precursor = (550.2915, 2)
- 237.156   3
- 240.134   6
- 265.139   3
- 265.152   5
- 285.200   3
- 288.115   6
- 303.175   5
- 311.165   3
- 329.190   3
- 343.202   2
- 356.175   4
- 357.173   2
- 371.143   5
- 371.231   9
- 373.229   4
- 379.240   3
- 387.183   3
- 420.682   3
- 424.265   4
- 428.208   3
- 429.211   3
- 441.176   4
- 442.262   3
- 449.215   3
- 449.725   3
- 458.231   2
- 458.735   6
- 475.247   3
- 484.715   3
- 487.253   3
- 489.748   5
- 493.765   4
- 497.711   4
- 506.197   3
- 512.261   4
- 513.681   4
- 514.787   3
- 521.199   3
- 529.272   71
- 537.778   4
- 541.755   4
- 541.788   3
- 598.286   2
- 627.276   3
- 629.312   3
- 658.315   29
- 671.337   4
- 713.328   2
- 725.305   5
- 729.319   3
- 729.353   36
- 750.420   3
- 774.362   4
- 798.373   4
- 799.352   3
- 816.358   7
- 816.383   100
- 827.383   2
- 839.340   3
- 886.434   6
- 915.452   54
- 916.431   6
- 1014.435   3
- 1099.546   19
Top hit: ALVSAEPEQR (very strong)
Elemental formula: C46H78N14O17
Calculated mass: 1098.5669 Da
Bonds covered: 6 of 9
Protein match: NAD-dependent epimerase/dehydratase domain-containing protein (BruAb2_0141, Q579U7)
Residues: 269-278
Species: Brucella abortus
What each peak is: {"816.38": "y7", "529.27": "y4", "915.45": "y8", "729.35": "y6", "658.32": "y5", "371.23": "b4", "303.18": "y2", "356.18": "y6-H2O++", "798.37": "y7-H2O", "442.26": "b5", "799.35": "y7-NH3", "458.23": "y8++"}

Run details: Species: Brucella abortus. Recorded for this sample: material: cell lysate; extract: Strep-tag affinity pull-down of MpcA (MagStrep XT beads). The proteins underwent trypsin digestion. MS used: timsTOF Pro.